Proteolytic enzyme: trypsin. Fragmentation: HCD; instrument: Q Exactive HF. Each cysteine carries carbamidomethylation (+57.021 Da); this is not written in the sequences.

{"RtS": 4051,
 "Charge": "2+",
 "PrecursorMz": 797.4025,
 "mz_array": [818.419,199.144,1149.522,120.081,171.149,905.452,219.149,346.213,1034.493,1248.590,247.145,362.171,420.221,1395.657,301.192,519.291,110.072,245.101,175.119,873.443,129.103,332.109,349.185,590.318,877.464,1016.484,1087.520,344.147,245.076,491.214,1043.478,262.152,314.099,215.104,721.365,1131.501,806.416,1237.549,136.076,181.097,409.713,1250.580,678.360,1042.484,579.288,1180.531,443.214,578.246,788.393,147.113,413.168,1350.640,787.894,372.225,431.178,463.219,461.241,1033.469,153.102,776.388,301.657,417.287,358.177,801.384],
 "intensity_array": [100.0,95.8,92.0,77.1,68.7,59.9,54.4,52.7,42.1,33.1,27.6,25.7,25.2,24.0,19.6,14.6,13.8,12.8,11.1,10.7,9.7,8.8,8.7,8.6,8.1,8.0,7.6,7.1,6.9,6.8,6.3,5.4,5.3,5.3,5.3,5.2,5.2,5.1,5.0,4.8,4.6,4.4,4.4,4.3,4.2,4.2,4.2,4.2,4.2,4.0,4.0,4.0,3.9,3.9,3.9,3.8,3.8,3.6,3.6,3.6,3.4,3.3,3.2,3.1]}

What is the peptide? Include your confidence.
VVFVDESPMAVASSR
How sure: 99%
Not ruled out: none

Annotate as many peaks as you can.
818.419 = y8, 199.144 = b2, 1149.522 = y11, 120.081 = immonium F, 171.149 = a2, 905.452 = y9, 219.149 = int VF-CO, 346.213 = b3, 1034.493 = y10, 1248.590 = y12, 247.145 = int VF, 362.171 = int FVD, 420.221 = y4, 1395.657 = y13, 519.291 = y5, 175.119 = y1, 873.443 = b8, 332.109 = int DES, 349.185 = y3, 1016.484 = y10-H2O, 344.147 = int VDE, 245.076 = int DE, 491.214 = int FVDE, 262.152 = y2, 314.099 = int DES-H2O, 215.104 = int VD, 721.365 = y7, 1131.501 = y11-H2O, 409.713 = y8²⁺, 788.393 = prec-H2O²⁺, 431.178 = int VDES, 461.241 = int VFVD, 776.388 = b7